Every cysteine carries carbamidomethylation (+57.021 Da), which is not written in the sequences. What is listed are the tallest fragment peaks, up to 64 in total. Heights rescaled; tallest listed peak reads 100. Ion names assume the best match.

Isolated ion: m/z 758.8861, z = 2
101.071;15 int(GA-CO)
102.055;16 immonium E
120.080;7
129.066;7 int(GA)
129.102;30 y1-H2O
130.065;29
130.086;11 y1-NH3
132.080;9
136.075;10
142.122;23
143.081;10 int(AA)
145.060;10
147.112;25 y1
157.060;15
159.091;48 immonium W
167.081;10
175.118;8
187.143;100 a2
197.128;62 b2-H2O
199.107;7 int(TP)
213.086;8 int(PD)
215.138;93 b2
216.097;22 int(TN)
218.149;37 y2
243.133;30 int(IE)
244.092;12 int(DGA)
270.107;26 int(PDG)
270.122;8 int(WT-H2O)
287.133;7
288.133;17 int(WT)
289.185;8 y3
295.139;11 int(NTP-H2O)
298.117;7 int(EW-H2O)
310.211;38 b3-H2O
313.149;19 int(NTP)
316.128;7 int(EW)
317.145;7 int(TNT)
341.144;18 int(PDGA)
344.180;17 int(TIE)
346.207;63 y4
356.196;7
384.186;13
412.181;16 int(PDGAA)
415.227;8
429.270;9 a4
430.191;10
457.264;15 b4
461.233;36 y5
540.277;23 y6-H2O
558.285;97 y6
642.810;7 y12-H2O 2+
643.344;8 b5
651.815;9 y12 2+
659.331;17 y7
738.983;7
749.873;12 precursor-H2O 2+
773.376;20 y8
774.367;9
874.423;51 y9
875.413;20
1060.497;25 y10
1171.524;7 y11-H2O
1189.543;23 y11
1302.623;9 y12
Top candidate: ITIEWTNTPDGAAK
Probability correct: 99%
Chemical formula: C67H105N17O23 | Monoisotopic mass: 1515.7569 Da | Precursor error: +0.5 ppm | Bonds covered: 12 of 13 | Precursor neutral mass: 1515.758 Da | Order not fixed by the main ion series: I1-T2

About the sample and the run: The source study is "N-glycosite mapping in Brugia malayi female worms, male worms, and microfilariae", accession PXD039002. Taxonomy: Brugia malayi. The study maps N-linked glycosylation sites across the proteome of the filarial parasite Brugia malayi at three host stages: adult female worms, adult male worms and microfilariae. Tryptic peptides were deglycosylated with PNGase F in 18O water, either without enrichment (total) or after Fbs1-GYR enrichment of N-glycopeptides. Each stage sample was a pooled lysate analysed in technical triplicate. Digestion enzyme: trypsin. Instrument used: Q Exactive.